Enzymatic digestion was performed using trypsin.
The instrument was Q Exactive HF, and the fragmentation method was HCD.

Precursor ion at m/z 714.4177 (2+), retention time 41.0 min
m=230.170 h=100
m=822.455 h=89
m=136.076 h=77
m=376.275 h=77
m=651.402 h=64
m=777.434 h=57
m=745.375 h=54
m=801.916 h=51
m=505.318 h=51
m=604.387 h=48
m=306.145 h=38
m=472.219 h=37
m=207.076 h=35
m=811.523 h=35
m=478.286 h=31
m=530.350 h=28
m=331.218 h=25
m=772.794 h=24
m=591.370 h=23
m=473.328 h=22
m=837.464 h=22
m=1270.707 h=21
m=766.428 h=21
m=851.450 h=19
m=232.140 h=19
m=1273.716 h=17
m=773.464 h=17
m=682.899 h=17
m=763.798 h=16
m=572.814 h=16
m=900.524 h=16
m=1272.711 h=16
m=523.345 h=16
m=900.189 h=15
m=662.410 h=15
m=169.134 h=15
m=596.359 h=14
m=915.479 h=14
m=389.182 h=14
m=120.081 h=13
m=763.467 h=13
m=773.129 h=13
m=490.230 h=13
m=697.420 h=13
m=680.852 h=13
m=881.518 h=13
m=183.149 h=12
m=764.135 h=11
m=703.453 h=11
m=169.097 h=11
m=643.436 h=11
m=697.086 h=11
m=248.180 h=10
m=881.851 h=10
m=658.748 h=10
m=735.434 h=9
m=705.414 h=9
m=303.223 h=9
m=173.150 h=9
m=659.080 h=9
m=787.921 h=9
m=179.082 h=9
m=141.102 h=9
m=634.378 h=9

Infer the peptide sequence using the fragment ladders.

With m/z 714.4177 and charge 2+, the precursor has a neutral mass of 1426.821 Da.

Reading the y ions from the C-terminus, with water plus a proton (19.018) as the start:
y1 376.275: +357.257 = K(+229.16)
y2 523.345: +147.070 = F
y3 651.402: +128.057 = Q
y4 766.428: +115.026 = maybe D
y5 837.464: +71.036 = A
The whole peptide (MH+) lies 590.36 above the last y ion, matching residues left unassigned

Starting from a proton (1.007), the b series reads from the N-terminus:
b1 331.218: +330.211 = T with the terminal +229.16
b2 478.286: +147.068 = F
b3 591.370: +113.084 = L/I
b4 662.410: +71.040 = A
b5 777.434: +115.024 = maybe D
Step from the final b ion to the whole peptide (MH+ - H2O): 632.38 = residues left unassigned

Reading, N- to C-terminus: [+229.1629]-TFLA[115.024]QFK[+229.1629] (unresolved stretches are given as masses). Each L may be isoleucine.

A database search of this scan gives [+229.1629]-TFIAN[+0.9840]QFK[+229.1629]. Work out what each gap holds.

Gap 115.024 -> N[+0.9840] (115.027)
Whole peptide: calculated 1426.823 Da, measured 1426.821.

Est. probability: 99%
Interpreted peaks:
376.275 y1
523.345 y2
651.402 y3
766.428 y4
837.464 y5
331.218 b1
478.286 b2
591.370 b3
662.410 b4
777.434 b5
634.378 y3-17
303.223 a1
705.414 parent-18^2
120.081 Imm-F
230.170 tag ion